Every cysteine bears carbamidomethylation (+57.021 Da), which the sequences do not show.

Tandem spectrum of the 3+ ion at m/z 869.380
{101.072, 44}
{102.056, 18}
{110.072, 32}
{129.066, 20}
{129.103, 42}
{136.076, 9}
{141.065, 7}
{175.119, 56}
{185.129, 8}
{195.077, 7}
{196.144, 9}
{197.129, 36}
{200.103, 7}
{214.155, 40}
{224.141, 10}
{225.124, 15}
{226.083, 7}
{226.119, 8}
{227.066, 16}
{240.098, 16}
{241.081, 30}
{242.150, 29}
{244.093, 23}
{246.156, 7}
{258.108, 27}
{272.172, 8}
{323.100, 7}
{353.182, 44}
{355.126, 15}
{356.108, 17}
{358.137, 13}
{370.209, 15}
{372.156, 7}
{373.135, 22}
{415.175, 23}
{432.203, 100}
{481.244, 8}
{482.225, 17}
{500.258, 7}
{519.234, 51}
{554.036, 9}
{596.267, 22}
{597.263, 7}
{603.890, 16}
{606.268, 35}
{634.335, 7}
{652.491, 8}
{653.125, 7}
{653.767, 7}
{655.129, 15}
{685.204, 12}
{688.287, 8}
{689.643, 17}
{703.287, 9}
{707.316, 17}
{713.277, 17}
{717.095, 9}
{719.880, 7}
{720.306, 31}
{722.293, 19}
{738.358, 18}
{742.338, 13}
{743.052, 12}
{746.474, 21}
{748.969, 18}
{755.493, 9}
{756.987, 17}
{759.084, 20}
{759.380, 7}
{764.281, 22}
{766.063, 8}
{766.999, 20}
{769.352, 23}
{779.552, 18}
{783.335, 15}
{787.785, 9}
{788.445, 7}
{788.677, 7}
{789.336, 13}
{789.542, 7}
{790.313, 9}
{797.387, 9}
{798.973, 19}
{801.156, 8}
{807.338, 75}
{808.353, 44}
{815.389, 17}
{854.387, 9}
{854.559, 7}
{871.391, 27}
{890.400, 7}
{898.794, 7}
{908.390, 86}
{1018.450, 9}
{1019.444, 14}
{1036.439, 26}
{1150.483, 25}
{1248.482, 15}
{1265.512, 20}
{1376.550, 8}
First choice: QLQEDQENNLQDNQTSNSSPCR picked at isotope +1
Confidence: 90%
Not ruled out: none close
Molecular formula: C100H161N35O45S; Calculated monoisotopic mass: 2604.1106 Da; Intensity explained: 55%; Cleavages seen: 14 of 21; From protein: PHD finger protein 3 (PHF3, Q92576); Position in protein: 1596-1617; Species: Homo sapiens
Interpreted peaks: a1 at 101.072 | E immonium at 102.056 | y1 at 175.119 | a2 at 214.155 | b2-H2O at 224.141 | b2-NH3 at 225.124 | int. QE-H2O at 240.098 | b2 at 242.150 | int. DQ at 244.093 | int. QE at 258.108 | b3-NH3 at 353.182 | int. QED-H2O at 355.126 | int. ENN at 358.137 | b3 at 370.209 | int. QED at 373.135 | y3-NH3 at 415.175 | y3 at 432.203 | b4-H2O at 481.244 | b4-NH3 at 482.225 | y4 at 519.234 | b5-H2O at 596.267 | y5 at 606.268 | y12-H2O^2 at 688.287 | y6-NH3 at 703.287 | y6 at 720.306 | b6 at 742.338 | y7-H2O at 789.336 | y7-NH3 at 790.313 | y7 at 807.338 | b7 at 871.391 | y8 at 908.390 | y9-H2O at 1018.450 | y9-H2O M+1 at 1019.444 | y9 at 1036.439 | y10 at 1150.483 | y11-NH3 at 1248.482 | y11 at 1265.512 | y12-NH3 at 1376.550

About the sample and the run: The sample under study is from Homo sapiens. Sample conditions: material: peripheral blood mononuclear cells; treatment: inflammatory stimulation plus dexamethasone; extract: nuclear proteins; method: Q Exactive LC-MS/MS. Digestion: trypsin. Frag. method: HCD.